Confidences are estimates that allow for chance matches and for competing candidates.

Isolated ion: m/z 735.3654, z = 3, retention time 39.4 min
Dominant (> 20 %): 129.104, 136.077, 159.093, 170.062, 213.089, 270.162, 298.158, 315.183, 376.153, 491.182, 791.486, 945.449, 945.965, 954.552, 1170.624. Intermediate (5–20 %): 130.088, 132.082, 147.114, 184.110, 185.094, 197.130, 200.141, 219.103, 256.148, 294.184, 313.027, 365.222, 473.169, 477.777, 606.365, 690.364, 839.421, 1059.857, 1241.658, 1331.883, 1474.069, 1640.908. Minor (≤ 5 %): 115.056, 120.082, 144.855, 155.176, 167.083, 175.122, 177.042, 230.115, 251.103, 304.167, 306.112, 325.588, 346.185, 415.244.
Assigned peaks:
120.082 → immonium F
129.104 → y_1-18
130.088 → y_1-17
136.077 → immonium Y
147.114 → y_1
159.093 → immonium W
185.094 → internal PD-28
200.141 → internal KA
213.089 → internal PD
230.115 → internal SAA
294.184 → y_2
298.158 → b_2-17
315.183 → b_2
365.222 → y_3
376.153 → internal PDY
477.777 → y_9^2
491.182 → internal PDYD
606.365 → y_6
791.486 → y_8
839.421 → y_16^2
945.449 → y_18^2
954.552 → y_9
1170.624 → y_11
1241.658 → y_12
Top hit: WKPDYDSAASEYGKAAVAFK (confidence 99%)
Formula: C102H146N24O31
Theoretical neutral mass: 2203.0586 Da
Intensity explained: 66%
Neutral mass: 2203.074 Da

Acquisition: Biological source: Homo sapiens. Proteins were digested with trypsin. Peptides were fragmented with HCD.